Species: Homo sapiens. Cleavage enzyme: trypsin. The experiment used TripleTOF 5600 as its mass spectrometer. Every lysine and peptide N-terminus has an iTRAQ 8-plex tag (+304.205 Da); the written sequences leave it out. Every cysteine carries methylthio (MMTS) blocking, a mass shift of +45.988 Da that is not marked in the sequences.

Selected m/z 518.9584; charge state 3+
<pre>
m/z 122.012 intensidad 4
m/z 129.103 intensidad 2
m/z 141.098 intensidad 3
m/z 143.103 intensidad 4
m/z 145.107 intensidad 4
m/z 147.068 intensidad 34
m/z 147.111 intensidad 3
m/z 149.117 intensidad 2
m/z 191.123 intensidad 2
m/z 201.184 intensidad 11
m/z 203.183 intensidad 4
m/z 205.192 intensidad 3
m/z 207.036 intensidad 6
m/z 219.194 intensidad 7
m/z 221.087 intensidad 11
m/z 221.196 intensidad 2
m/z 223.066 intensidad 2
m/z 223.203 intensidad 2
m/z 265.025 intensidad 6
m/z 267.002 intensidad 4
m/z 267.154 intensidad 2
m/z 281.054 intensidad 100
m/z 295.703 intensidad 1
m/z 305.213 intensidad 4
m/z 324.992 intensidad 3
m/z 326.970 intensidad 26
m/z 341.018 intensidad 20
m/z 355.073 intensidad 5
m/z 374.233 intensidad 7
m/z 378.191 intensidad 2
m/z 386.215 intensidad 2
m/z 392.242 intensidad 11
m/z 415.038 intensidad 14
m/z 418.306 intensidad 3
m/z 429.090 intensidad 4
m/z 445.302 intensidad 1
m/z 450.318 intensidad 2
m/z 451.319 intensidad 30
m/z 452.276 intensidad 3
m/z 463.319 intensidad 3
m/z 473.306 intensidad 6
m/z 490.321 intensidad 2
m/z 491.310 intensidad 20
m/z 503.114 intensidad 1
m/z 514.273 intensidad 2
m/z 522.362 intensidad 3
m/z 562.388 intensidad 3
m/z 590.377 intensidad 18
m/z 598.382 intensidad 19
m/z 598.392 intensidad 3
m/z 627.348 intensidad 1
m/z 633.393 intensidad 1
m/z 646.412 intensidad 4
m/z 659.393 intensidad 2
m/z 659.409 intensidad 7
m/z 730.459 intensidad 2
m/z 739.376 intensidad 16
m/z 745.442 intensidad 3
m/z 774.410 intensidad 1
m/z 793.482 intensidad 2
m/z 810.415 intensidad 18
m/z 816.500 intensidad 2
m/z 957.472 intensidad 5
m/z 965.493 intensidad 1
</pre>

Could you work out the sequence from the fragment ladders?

Neutral mass 1553.853 Da (precursor m/z 518.9584, 3+).

Beginning at water plus a proton (19.018), read the y ions from the C-terminus:
y1 451.319: +432.301 = K(+304.21)
y2 598.382: +147.063 = F
y3 745.442: +147.060 = F
y5 965.493: +220.051 = possibly A + C(+45.99) (order not shown)
How far from the last y ion to MH+? 589.37 = possibly E + R, or V + W, after taking off the terminal +304.21 (order not shown)

Here is the b series, read from the N-terminus and starting from a proton (1.007):
b1 392.242: +391.235 = S with the terminal +304.21
b2 491.310: +99.068 = V
b3 590.377: +99.067 = V
b4 739.376: +148.999 = C(+45.99)
b5 810.415: +71.039 = A
b6 957.472: +147.057 = F
Taking water and the last b ion from MH+ leaves 579.38 = possibly F + K(+304.21) (order not shown)

Matched to SVVCAFFK, 1553.856 Da calc.

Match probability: 99%
Peak labels: 451.319 [y1] | 598.382 [y2] | 745.442 [y3] | 816.500 [y4] | 965.493 [y5] | 392.242 [b1] | 491.310 [b2] | 590.377 [b3] | 739.376 [b4] | 810.415 [b5] | 957.472 [b6] | 473.306 [b2-18] | 463.319 [a2] | 562.388 [a3] | 305.213 [cleaved tag]